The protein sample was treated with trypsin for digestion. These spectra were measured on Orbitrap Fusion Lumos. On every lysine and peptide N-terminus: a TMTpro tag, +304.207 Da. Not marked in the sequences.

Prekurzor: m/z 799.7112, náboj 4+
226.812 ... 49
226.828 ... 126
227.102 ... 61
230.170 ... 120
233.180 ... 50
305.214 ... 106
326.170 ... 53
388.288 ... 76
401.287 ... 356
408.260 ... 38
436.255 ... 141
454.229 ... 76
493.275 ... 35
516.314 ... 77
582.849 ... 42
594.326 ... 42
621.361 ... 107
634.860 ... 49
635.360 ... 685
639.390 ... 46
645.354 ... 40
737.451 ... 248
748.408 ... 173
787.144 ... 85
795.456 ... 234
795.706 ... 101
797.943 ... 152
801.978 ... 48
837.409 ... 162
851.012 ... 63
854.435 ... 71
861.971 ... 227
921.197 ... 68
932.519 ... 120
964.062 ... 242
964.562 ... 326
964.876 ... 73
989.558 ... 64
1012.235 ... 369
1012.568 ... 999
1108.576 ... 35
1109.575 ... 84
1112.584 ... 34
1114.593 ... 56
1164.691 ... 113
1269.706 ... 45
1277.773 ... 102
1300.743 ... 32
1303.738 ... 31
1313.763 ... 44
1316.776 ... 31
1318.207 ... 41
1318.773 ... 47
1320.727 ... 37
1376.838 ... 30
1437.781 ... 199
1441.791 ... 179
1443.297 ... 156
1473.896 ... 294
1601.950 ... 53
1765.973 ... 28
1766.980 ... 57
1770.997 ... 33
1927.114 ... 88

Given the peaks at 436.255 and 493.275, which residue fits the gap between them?
A gap of 57.020 fits glycine (G), residue mass 57.021.

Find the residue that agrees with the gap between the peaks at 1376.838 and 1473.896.
Difference 97.058, in line with proline (P) (residue mass 97.053).

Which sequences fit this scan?
1. MGTNEKPEVQPVISKEDLLR | 99%

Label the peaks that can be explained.
| m/z | ion |
|---|---|
| 635.360 | b6²⁺ |
| 401.287 | y3 |
| 964.562 | y14²⁺ 13C |
| 1473.896 | y10 |
| 737.451 | y10²⁺ |
| 964.062 | y14²⁺ |
| 795.456 | parent-NH3⁴⁺ |
| 861.971 | b10²⁺ |
| 748.408 | b8²⁺ |
| 837.409 | b5 |
| 797.943 | b9²⁺ |
| 436.255 | b1 |
| 932.519 | b17³⁺ |
| 1164.691 | y7 |
| 305.214 | cleaved tag |
| 1277.773 | y8 |
| 795.706 | parent-NH3⁴⁺ 13C |
| 1927.114 | y14 |
| 787.144 | y15³⁺ |
| 516.314 | y4 |
| 454.229 | int(PEVQ) |
| 851.012 | y12²⁺ |
| 227.102 | int(PE) |
| 1601.950 | y11 |
| 326.170 | int(PEV) |
| 639.390 | y8²⁺ |
| 1269.706 | b6 |
| 582.849 | y7²⁺ |
| 594.326 | b3 |
| 645.354 | y5 |
| 408.260 | a1 |
| 493.275 | b2 |
| 1376.838 | y9 |

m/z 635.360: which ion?
The identity of the m/z 635.360 peak is b6²⁺: the first 6 residues (MGTNEK), charge 2+.

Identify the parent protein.
Putative Mg chelatase (Bd2797, Q6MJI0), residues 219 to 238.

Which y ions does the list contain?
y3, y4, y5, y7, y8, y9, y10, y11, y12, y14 and y15.

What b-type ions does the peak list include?
b1, b2, b3, b5, b6, b8, b9, b10 and b17.